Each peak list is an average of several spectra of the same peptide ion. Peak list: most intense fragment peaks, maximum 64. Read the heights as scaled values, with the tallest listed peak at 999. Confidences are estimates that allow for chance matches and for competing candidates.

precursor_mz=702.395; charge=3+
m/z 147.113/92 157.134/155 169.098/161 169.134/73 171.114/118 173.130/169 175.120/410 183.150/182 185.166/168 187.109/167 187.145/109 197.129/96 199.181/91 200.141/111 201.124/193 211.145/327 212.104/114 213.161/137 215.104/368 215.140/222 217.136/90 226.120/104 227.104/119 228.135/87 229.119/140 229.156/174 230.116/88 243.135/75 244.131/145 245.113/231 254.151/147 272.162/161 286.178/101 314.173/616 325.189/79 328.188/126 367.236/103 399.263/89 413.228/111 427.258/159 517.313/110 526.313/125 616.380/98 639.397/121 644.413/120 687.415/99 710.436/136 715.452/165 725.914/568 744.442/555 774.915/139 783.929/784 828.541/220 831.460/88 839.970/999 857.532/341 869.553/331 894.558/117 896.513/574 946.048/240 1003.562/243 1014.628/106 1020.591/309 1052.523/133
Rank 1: VDVLIN(deam)GERVDALALITHR
Estimated confidence: 0.99
Could also be: none found
Calculated mass: 2104.1641 Da
Explained intensity: 50%
From protein: Elongation factor 4 (lepA, P60785)
Position in protein: 483-501
Taxon: Escherichia coli
Order not fixed by the main ion series: I5-N6, G7-D11, A12-L13, T17-H18
Peaks accounted for: {"175.120": "y1", "185.166": "internal VL-CO", "187.109": "a2", "187.145": "internal IT-CO", "197.129": "internal IT-H2O", "201.124": "internal IN(deam)-CO", "213.161": "internal VL", "215.104": "b2", "215.140": "internal IT", "229.119": "internal IN(deam)", "286.178": "a3", "314.173": "b3", "328.188": "internal DVL", "399.263": "a4", "413.228": "y3", "427.258": "b4", "526.313": "y4", "639.397": "y5", "710.436": "y6", "725.914": "y13²⁺", "774.915": "y14-NH3²⁺", "831.460": "y15-NH3²⁺", "839.970": "y15²⁺", "894.558": "y8", "896.513": "y16²⁺", "946.048": "y17²⁺", "1003.562": "y18²⁺"}

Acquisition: This one is from Escherichia coli. MS2 fragmentation method: HCD.